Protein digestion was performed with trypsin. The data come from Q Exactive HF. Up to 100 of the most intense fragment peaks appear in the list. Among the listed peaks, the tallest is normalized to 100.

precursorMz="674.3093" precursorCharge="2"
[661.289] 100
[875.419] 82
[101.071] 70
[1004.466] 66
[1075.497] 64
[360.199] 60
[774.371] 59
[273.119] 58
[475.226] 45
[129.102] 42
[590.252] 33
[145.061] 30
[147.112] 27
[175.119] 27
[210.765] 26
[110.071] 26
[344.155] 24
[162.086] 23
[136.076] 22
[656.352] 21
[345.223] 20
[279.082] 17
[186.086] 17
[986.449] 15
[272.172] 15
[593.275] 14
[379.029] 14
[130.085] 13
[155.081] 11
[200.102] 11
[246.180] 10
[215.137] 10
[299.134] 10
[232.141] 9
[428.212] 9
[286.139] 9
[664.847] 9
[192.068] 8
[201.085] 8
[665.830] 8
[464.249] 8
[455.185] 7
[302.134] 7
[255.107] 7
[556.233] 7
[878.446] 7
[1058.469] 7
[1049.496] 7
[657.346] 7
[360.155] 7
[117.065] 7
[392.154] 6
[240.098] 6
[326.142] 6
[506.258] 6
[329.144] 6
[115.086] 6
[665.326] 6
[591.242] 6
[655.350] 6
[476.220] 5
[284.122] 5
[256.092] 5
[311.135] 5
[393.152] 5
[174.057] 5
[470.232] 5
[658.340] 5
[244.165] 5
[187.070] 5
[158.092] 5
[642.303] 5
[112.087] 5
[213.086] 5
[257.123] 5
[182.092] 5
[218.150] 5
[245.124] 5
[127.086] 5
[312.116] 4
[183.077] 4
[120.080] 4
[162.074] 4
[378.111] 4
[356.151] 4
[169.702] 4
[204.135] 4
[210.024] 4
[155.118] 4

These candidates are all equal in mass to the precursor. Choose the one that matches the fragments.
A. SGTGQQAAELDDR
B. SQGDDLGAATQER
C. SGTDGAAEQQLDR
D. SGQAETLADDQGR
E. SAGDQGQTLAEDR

Chosen: D (SGQAETLADDQGR). Matched b and y ions: 3 for A, 3 for B, 3 for C, 13 for D and 2 for E.

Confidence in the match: 0.99
Ion assignments: y6 = 661.289; y8 = 875.419; imm Q = 101.071; y9 = 1004.466; y10 = 1075.497; y3 = 360.199; y7 = 774.371; b3 = 273.119; y4 = 475.226; y5 = 590.252; b2 = 145.061; y1 = 175.119; b4 = 344.155; GQ internal = 186.086; y9-H2O = 986.449; y11-H2O++ = 593.275; QA internal = 200.102; TL internal = 215.137; y2 = 232.141; AE internal = 201.085; b5-H2O = 455.185; AET internal = 302.134; b3-H2O = 255.107; b6-H2O = 556.233; y10-NH3 = 1058.469; a2 = 117.065; b4-H2O = 326.142; QAE internal = 329.144; AET-H2O internal = 284.122; b3-NH3 = 256.092; QAE-H2O internal = 311.135; AD internal = 187.070; y1-NH3 = 158.092; imm R-NH3 = 112.087; GQA internal = 257.123; a3 = 245.124; AE-H2O internal = 183.077